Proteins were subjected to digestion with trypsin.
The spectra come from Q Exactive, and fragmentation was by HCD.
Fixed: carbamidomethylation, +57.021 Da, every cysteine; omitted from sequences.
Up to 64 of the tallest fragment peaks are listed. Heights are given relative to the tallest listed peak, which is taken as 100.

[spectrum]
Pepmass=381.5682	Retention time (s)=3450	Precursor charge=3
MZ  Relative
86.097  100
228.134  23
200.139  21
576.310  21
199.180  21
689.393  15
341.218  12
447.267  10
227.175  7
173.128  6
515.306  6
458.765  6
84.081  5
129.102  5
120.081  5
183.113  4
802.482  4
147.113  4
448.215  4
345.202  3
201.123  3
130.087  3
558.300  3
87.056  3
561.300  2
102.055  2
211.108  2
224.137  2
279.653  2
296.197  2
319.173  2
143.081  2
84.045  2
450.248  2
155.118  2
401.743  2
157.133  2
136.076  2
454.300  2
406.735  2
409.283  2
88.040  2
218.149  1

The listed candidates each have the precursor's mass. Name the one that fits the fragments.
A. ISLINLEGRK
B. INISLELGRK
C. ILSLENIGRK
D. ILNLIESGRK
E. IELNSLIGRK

D = ILNLIESGRK. Matched ions (b and y): 3 for A, 6 for B, 4 for C, 13 for D and 2 for E.

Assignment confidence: 0.99
Peak identities: {"imm E-H2O": 84.045, "imm K-NH3": 84.081, "imm L/I": 86.097, "imm N": 87.056, "imm E": 102.055, "y1-H2O": 129.102, "y1-NH3": 130.087, "y1": 147.113, "a2": 199.180, "internal LN-CO": 200.139, "y4²⁺": 224.137, "b2": 227.175, "internal LN": 228.134, "y5-H2O²⁺": 279.653, "b3": 341.218, "y6²⁺": 345.202, "y7²⁺": 401.743, "y4": 447.267, "y8-NH3²⁺": 450.248, "b4": 454.300, "y8²⁺": 458.765, "y9²⁺": 515.306, "y5-H2O": 558.300, "y5": 576.310, "y6": 689.393, "y7": 802.482}